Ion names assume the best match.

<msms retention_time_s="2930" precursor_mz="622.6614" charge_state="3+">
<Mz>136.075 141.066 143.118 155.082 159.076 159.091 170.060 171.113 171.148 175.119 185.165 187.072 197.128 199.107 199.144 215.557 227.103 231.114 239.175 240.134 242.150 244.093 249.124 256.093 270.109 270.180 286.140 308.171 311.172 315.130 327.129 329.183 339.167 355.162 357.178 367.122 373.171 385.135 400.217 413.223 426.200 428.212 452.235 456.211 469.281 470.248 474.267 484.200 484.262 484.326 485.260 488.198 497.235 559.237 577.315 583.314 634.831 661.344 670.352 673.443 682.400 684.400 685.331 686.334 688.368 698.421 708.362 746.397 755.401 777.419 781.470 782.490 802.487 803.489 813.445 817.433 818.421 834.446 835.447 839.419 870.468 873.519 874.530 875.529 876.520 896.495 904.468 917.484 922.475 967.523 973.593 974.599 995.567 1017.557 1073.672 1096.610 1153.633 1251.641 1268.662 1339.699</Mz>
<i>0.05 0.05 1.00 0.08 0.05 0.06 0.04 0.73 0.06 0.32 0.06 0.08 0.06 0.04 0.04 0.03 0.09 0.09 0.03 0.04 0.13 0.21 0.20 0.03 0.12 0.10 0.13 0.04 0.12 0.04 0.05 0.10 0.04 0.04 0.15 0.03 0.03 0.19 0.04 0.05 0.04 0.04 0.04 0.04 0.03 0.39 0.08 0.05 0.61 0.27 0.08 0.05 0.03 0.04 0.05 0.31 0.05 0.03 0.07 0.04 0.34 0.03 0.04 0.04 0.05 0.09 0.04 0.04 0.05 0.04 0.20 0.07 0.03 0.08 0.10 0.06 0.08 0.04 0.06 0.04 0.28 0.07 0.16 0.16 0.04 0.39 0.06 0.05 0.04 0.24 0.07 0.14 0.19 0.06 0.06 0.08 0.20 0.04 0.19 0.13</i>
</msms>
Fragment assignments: 175.119 (y1 +R) | 413.223 (y3 +TH) | 470.248 (y4 +G) | 682.400 (y6 +VI) | 781.470 (y7 +V) | 896.495 (y8 +D) | 995.567 (y9 +V) | 1096.610 (y10 +T) | 1153.633 (y11 +G) | 577.315 (y11^2) | 1268.662 (y12 +D) | 634.831 (y12^2) | 1339.699 (y13 +A) | 670.352 (y13^2) | 755.401 (y15^2 +GL) | 171.113 (b2 +AV) | 242.150 (b3 +A) | 357.178 (b4 +D) | 452.235 (y4-H2O) | 1251.641 (y12-NH3) | 661.344 (y13-H2O^2) | 746.397 (y15-H2O^2) | 339.167 (b4-H2O) | 143.118 (a2) | 329.183 (a4) | 141.066 (int GT-H2O) | 159.076 (int GT) | 171.148 (int VV-CO) | 187.072 (int AD) | 199.144 (int VV) | 244.093 (int ADG) | 270.180 (int VIG) | 286.140 (int VAD) | 373.171 (int DGTV)
Peptide: AVADGLADGTVDVVIGTHR
Confidence in the match: 0.99
Molecular formula: C79H132N24O28 | Theoretical neutral mass: 1864.9643 Da | Error: -1.0 ppm | Matched intensity: 51% | Backbone bonds with an ion: 14 of 18 | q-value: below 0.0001 | Species: Frankia alni | Stretches of unproven order: A1-V2, G5-L6, V14-I15, T17-H18
Likely also present: GIHYVDVGTSGGVFGLER, 3+, precursor 621.65. Ions: 308.171 (b3) | 474.267 (y4) | 685.331 (b6) | 834.446 (y8)

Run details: Sample organism: Frankia alni ACN14a. Experimental condition: strain: ACN14a. For digestion, trypsin was used. Analysis was carried out on Q Exactive.